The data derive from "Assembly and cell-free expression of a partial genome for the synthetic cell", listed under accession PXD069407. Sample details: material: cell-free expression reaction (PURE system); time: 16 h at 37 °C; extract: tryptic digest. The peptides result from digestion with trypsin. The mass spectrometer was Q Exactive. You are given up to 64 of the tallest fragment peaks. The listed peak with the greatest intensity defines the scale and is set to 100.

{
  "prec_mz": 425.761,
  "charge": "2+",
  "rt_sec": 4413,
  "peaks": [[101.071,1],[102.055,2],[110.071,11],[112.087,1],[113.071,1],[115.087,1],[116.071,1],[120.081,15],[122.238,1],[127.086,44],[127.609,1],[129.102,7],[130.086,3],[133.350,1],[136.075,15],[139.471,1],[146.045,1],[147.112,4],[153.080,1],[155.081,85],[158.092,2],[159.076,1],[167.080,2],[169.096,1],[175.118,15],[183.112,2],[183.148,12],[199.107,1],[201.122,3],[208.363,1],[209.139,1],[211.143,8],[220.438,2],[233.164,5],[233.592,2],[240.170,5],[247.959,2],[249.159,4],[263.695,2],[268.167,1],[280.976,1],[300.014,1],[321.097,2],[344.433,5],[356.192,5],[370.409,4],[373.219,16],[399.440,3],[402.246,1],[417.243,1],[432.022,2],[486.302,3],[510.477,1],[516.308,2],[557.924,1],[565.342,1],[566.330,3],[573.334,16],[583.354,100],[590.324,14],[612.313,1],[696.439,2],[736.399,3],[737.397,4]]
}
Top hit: GPIPLPTR
Match probability: 0.99
Modified residues: none
Monoisotopic mass: 849.5072 Da
Explained intensity: 66%
Protein: Small ribosomal subunit protein uS10 (rpsJ, P0A7R7)
Residues: 38-45
Peak identities: [(583.354, "y5"), (155.081, "b2"), (127.086, "a2"), (373.219, "y3"), (175.118, "y1"), (183.148, "internal PI-28"), (211.143, "internal PI"), (240.170, "a3"), (356.192, "y3-17"), (486.302, "y4"), (566.330, "y5-17"), (696.439, "y6"), (158.092, "y1-17"), (417.243, "parent-17^2"), (565.342, "y5-18"), (112.087, "imm(R-17)"), (199.107, "internal PT"), (268.167, "b3")]